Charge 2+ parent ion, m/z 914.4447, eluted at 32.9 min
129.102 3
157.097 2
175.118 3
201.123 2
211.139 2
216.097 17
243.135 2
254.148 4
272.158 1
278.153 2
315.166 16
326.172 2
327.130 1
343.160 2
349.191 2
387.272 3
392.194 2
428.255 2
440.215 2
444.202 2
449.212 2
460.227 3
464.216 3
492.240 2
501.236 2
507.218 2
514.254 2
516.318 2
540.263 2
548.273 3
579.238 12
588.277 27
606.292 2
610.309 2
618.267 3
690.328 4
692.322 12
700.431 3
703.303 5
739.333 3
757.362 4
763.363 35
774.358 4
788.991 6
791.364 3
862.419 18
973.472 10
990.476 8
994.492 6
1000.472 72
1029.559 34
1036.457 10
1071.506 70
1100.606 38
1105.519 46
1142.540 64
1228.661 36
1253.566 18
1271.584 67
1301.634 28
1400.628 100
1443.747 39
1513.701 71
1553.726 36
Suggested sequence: SQVIEEAASPLDSYYR, 0.99
Molecular formula: C80H122N20O29
Monoisotopic mass: 1826.8687 Da
Precursor error: +3.4 ppm
Matched intensity: 57%
Source protein: Squalene cyclase C-terminal domain-containing protein (PPAR00522_LOCUS6557, A0A7S0URT6)
Order not fixed by the main ion series: S1-Q2, S9-L11, S13-Y15
Fragment ions: y12 at 1400.63, y8 at 1000.47, y13 at 1513.70, y9 at 1071.51, y11 at 1271.58, y10 at 1142.54, y4 at 588.28, y15-NH3++ at 862.42, y11-H2O at 1253.57, b2 at 216.10, b3 at 315.17, b10-H2O at 994.49, y5 at 703.30, b7 at 757.36, y1 at 175.12, int(PLD) at 326.17, b5-NH3 at 540.26, int(IE) at 243.14, int(YY) at 327.13

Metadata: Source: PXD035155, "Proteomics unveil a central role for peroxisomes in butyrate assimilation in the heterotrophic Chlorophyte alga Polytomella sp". Source species: Polytomella sp. SAG 198.80. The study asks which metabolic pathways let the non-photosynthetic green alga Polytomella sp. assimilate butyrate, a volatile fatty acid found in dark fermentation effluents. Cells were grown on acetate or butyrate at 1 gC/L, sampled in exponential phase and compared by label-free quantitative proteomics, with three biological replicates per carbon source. Sample details: strain: SAG 198.80; material: cells; medium: HBP medium with butyrate (1 gC/L); time: exponential growth phase. The protease here was trypsin. Which instrument? Q Exactive HF.